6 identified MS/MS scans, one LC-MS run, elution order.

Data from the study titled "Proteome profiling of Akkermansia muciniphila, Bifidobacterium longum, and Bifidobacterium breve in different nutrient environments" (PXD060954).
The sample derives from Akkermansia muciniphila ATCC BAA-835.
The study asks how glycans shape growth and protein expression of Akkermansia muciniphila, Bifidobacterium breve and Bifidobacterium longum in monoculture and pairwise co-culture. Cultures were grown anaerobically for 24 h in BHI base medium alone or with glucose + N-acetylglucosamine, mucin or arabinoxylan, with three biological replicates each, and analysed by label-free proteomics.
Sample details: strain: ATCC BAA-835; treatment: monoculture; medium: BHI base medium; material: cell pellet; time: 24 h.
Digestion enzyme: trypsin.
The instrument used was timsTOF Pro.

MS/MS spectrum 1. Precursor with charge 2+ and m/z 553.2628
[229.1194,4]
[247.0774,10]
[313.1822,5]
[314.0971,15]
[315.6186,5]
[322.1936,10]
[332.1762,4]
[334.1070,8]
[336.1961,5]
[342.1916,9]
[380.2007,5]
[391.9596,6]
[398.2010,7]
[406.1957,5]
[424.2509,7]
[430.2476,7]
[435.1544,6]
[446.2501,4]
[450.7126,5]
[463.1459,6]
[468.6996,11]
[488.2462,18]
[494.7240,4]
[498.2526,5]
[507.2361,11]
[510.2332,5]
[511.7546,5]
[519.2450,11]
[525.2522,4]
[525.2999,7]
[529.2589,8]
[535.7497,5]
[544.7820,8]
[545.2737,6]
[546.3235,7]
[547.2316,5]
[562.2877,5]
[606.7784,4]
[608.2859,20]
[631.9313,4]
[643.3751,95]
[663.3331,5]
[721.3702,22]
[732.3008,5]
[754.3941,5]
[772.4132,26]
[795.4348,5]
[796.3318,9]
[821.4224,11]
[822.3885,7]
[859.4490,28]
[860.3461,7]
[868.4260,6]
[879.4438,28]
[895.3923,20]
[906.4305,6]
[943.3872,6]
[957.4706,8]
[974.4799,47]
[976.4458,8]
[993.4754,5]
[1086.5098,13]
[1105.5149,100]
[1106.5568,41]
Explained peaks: 546.3235 -> y5, 643.3751 -> y6, 322.1936 -> y6 2+, 772.4132 -> y7, 859.4490 -> y8, 974.4799 -> y9, 247.0774 -> b2, 334.1070 -> b3, 463.1459 -> b4, 860.3461 -> b8, 313.1822 -> y6-H2O 2+, 435.1544 -> a4, 1105.5149 -> p, 398.2010 -> int. PSNV
Best match: MN[Deamidated]SEPSNVVK, almost certain
Chemical formula: C45H76N12O18S; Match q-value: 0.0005; Neutral mass: 1104.511 Da

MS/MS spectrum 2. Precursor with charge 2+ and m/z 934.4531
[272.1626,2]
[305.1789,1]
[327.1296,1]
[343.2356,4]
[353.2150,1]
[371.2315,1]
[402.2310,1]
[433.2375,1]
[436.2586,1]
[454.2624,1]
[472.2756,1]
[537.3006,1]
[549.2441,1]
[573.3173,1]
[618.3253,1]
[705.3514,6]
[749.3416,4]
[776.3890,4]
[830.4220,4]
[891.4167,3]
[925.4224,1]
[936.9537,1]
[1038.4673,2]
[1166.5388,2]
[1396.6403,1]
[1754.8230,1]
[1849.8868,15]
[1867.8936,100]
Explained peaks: 305.1789 -> y3, 433.2375 -> y4, 618.3253 -> y6, 705.3514 -> y7, 776.3890 -> y8, 891.4167 -> y9, 1038.4673 -> y10, 1166.5388 -> y11, 1396.6403 -> y13, 749.3416 -> y14 2+, 1754.8230 -> y17, 272.1626 -> b3, 371.2315 -> b4, 472.2756 -> b5, 573.3173 -> b6, 830.4220 -> b8, 353.2150 -> b4-H2O, 454.2624 -> b5-H2O, 343.2356 -> a4, 1867.8936 -> p
Best match: IGTVTTEQFDASNAQTGK, almost certain
Chemical formula: C78H126N22O31; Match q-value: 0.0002; Neutral mass: 1866.892 Da

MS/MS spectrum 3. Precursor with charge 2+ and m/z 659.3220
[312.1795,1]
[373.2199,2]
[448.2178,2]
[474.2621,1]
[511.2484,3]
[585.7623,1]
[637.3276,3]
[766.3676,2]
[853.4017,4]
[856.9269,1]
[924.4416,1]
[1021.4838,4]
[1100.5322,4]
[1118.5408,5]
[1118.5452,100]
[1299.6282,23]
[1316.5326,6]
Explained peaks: 373.2199 -> y3, 474.2621 -> y4, 637.3276 -> y5, 766.3676 -> y6, 853.4017 -> y7, 924.4416 -> y8, 1021.4838 -> y9, 511.2484 -> y9 2+, 1118.5452 -> y10, 1100.5322 -> y10-H2O, 448.2178 -> b5-NH3
Best match: QAPPASEYTPTR, almost certain
Chemical formula: C57H88N16O20; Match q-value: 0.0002; Neutral mass: 1316.629 Da

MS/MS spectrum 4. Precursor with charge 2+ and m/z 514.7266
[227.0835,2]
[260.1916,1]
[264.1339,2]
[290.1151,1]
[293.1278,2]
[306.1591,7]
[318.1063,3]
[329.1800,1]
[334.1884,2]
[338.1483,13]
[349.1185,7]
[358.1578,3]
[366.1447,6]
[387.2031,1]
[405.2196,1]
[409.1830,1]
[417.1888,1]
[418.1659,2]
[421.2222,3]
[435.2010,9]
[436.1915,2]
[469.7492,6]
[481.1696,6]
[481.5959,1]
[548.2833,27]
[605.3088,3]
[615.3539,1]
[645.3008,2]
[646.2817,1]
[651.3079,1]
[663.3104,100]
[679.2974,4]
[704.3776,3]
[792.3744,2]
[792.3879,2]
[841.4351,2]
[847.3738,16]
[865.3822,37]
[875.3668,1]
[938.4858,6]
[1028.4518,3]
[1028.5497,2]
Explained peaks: 306.1591 -> y2, 435.2010 -> y3, 548.2833 -> y4, 663.3104 -> y5, 865.3822 -> y6, 366.1447 -> b2, 481.1696 -> b3, 417.1888 -> y3-H2O, 645.3008 -> y5-H2O, 646.2817 -> y5-NH3, 847.3738 -> y6-H2O, 338.1483 -> a2, 1028.4518 -> p, 290.1151 -> int. W[Oxidation]D-CO, 318.1063 -> int. W[Oxidation]D, 358.1578 -> int. DIE
Best match: YW[Oxidation]DIEMR, highly likely
Chemical formula: C46H65N11O14S; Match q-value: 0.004; Neutral mass: 1027.439 Da

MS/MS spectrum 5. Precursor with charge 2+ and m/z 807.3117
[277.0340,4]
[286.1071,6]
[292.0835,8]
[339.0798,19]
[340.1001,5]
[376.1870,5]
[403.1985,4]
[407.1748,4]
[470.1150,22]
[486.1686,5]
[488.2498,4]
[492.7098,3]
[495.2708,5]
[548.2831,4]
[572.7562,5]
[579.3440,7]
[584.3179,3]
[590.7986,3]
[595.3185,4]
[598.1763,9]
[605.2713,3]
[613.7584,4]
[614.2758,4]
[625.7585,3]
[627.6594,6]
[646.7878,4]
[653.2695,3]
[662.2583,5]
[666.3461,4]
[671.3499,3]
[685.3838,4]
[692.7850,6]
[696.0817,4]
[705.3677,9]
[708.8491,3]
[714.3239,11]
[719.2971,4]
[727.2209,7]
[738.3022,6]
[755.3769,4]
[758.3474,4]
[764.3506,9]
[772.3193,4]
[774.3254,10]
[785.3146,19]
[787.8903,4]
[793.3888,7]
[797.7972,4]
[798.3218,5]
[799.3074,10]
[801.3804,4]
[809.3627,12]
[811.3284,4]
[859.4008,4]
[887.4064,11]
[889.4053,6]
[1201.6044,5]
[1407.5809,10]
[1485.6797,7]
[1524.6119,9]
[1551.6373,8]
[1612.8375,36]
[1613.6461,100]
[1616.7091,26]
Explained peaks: 339.0798 -> y2, 470.1150 -> y3, 598.1763 -> y4, 727.2209 -> y5, 407.1748 -> b3, 774.3254 -> b6, 887.4064 -> b7, 572.7562 -> b9 2+, 798.3218 -> p-H2O 2+
Best match: MQFTHEIEQMC[Carbamidomethyl]C[Carbamidomethyl], almost certain
Chemical formula: C65H100N18O22S4; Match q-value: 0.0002; Neutral mass: 1612.609 Da

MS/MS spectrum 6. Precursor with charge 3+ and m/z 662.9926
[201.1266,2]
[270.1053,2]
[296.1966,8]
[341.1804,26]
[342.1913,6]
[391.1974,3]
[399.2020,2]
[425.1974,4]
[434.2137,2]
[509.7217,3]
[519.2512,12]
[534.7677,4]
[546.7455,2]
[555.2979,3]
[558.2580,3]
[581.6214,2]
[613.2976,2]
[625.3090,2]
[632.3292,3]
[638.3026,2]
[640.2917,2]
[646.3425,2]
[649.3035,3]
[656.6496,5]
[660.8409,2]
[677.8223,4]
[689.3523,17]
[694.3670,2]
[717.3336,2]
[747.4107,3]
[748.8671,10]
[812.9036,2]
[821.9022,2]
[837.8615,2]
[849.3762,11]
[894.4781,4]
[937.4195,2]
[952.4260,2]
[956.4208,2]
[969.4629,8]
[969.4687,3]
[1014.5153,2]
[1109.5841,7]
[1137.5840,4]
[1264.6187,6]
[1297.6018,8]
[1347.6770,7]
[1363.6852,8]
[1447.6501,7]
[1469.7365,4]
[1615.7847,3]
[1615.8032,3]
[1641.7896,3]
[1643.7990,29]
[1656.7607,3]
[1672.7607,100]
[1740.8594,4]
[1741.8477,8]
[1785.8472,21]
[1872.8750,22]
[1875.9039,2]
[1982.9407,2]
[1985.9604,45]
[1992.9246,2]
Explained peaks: 391.1974 -> y3, 519.2512 -> y4, 632.3292 -> y5, 689.3523 -> y6, 849.3762 -> y7, 425.1974 -> y7 2+, 546.7455 -> y9 2+, 1447.6501 -> y12, 1672.7607 -> y14, 558.2580 -> y14 3+, 1785.8472 -> y15, 1872.8750 -> y16, 201.1266 -> b2, 747.4107 -> b7, 894.4781 -> b8, 1137.5840 -> b10, 1297.6018 -> b11, 649.3035 -> b11 2+, 677.8223 -> b12 2+, 509.7217 -> y8-NH3 2+, 296.1966 -> b3-H2O, 1109.5841 -> a10, 656.6496 -> p-H2O 3+, 1985.9604 -> p, 434.2137 -> int. PQHA, 638.3026 -> int. PQHAFG
Best match: ISIPQHAFGWC[Carbamidomethyl]GIQTDR with an M+1 precursor, almost certain
Chemical formula: C88H132N26O25S; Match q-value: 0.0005; Neutral mass: 1985.956 Da (M+1 peak)